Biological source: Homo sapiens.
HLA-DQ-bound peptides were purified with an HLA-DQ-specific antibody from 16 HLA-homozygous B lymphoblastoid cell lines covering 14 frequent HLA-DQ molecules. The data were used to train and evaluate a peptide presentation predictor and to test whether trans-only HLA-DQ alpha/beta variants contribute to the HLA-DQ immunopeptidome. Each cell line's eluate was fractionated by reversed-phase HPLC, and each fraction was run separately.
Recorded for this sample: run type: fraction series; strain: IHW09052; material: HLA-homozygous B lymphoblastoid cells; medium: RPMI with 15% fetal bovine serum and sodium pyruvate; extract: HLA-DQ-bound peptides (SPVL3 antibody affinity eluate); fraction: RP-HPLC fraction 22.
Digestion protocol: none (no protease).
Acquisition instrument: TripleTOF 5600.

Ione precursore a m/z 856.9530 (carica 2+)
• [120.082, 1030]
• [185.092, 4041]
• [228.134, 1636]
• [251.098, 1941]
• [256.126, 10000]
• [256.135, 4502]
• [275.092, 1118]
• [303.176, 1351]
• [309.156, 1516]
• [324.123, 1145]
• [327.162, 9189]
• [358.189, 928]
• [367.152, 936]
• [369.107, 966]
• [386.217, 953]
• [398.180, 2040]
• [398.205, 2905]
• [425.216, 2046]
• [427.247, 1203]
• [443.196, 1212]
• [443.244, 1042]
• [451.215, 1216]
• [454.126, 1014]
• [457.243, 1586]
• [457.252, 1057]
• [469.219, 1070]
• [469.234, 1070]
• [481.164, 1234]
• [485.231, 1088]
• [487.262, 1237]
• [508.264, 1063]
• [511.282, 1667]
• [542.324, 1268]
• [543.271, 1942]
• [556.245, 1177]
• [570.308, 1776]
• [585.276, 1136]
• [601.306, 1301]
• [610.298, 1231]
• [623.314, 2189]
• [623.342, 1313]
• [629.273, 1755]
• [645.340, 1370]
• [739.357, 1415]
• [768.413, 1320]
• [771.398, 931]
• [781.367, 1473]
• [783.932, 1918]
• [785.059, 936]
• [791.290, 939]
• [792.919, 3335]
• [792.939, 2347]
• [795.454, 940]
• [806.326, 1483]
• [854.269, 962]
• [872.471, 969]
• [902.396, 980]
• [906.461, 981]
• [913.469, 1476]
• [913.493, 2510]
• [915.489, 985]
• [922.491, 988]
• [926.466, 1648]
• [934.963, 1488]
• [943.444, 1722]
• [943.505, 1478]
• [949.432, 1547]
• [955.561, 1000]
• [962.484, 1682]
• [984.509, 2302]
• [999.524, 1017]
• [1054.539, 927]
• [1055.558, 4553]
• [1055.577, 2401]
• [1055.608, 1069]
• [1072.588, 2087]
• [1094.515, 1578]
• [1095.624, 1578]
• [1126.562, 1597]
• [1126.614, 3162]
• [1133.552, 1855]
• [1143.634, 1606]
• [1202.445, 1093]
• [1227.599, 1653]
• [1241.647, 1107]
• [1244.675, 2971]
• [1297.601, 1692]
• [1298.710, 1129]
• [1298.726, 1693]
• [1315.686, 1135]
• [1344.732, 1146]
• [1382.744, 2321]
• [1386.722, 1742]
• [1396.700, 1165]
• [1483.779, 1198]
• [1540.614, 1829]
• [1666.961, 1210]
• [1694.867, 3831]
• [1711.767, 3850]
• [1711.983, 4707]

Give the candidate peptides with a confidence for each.
[+42.0106]-AAAAAATAAAAASIRERQ - 99%

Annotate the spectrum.
185.092: b2 | 228.134: a3 | 256.126: b3 | 303.176: y2 | 309.156: b4-H2O | 327.162: b4 | 398.205: b5 | 469.234: b6 | 570.308: y4-H2O | 623.314: b8-H2O | 771.398: y6-NH3 | 783.932: b17²⁺ | 913.493: y8-NH3 | 984.509: y9-NH3 | 1055.558: y10-NH3 | 1072.588: y10 | 1126.614: y11-NH3 | 1143.634: y11 | 1244.675: y12 | 1315.686: y13 | 1386.722: y14

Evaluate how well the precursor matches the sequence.
Against the calculated m/z of 856.9555, the error is -3.0 ppm.

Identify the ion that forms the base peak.
The ion at m/z 256.126 is b3, corresponding to the first 3 residues (AAA), charge 1+.

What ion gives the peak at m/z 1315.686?
The peak at m/z 1315.686 is assigned to y13, which represents the last 13 residues (ATAAAAASIRERQ), charge 1+.